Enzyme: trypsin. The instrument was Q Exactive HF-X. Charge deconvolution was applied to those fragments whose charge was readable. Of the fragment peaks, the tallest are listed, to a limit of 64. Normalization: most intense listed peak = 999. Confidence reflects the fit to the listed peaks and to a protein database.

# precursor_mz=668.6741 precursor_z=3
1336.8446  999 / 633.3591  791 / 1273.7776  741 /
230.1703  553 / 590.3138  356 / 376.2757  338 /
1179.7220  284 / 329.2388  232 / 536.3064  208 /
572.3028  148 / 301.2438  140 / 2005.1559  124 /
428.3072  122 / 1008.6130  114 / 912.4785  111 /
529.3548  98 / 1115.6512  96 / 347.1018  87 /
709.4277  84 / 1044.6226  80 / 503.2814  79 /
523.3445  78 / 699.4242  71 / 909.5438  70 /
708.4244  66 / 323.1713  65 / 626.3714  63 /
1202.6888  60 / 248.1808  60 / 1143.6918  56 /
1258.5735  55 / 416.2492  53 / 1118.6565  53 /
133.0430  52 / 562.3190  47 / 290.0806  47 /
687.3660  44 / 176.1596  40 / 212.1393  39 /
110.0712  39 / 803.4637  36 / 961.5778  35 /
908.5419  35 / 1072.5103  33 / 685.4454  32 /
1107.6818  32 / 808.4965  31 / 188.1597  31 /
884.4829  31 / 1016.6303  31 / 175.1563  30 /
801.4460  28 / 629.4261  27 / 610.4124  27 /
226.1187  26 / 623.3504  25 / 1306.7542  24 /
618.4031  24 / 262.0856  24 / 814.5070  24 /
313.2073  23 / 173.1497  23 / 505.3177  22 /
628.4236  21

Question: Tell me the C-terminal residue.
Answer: That is lysine (K).

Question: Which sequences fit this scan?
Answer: [+229.1629]-WSSPPQC[+57.0215]EGLPC[+57.0215]K[+229.1629] (99%)

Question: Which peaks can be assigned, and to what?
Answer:
* 376.28 = y1
* 536.31 = y2
* 633.36 = y3
* 803.46 = y5
* 416.25 = b1
* 503.28 = b2
* 590.31 = b3
* 687.37 = b4
* 912.48 = b6
* 1072.51 = b7
* 1258.57 = b9
* 572.30 = b3-H2O
* 562.32 = a3
* 884.48 = a6
* 323.17 = internal PPQ
* 347.10 = internal C[+57.0215]EG
* 133.04 = Imm-C(cam)
* 230.17 = whole tag

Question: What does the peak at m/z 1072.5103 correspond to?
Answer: That's b7 at m/z 1072.5103, in other words the first 7 residues (WSSPPQC), charge 1+.

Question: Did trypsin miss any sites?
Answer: No site was missed.